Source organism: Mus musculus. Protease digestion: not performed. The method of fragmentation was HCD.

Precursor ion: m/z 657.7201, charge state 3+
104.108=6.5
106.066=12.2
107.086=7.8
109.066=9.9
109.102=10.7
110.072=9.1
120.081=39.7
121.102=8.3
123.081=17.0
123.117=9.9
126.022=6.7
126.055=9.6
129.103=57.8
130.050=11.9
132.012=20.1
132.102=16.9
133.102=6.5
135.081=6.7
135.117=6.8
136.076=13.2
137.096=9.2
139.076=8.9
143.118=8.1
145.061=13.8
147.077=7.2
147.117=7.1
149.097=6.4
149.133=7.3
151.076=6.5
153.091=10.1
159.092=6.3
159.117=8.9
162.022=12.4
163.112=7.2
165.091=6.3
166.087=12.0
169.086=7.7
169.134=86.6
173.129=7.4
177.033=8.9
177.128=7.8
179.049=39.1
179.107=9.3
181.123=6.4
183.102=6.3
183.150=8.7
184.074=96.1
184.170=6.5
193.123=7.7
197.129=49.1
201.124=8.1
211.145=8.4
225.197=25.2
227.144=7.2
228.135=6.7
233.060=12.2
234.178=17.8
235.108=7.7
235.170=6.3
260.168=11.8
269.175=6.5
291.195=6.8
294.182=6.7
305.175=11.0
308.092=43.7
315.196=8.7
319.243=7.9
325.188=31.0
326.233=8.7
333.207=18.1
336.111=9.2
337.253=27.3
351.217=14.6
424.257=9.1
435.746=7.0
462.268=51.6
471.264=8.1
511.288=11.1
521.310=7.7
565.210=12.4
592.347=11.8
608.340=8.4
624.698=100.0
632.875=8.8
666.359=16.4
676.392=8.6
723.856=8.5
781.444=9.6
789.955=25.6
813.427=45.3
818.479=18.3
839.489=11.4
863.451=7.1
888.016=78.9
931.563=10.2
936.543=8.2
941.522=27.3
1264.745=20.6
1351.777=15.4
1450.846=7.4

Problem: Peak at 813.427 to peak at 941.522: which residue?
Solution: The gap comes to 128.095. The residue that fits is lysine (K), residue mass 128.095.

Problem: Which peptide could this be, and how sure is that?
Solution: VPPVQVSPLIKFGRYSAL
Assignment confidence: almost certain
Alternative assignments: none in contention

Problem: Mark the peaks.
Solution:
* 120.081 = Imm-F
* 132.102 = y1
* 136.076 = Imm-Y
* 169.134 = a2
* 197.129 = b2
* 294.182 = b3
* 305.175 = y5^2
* 325.188 = PVQ internal
* 424.257 = PVQV internal
* 471.264 = y8^2
* 511.288 = PVQVS internal
* 521.310 = b5
* 592.347 = y16^3
* 608.340 = PPVQVS internal
* 624.698 = y17^3
* 632.875 = y11^2
* 666.359 = y6
* 676.392 = y12^2
* 781.444 = y14-NH3^2
* 789.955 = y14^2
* 813.427 = y7
* 839.489 = y15^2
* 888.016 = y16^2
* 936.543 = y17^2
* 941.522 = y8
* 1264.745 = y11
* 1351.777 = y12
* 1450.846 = y13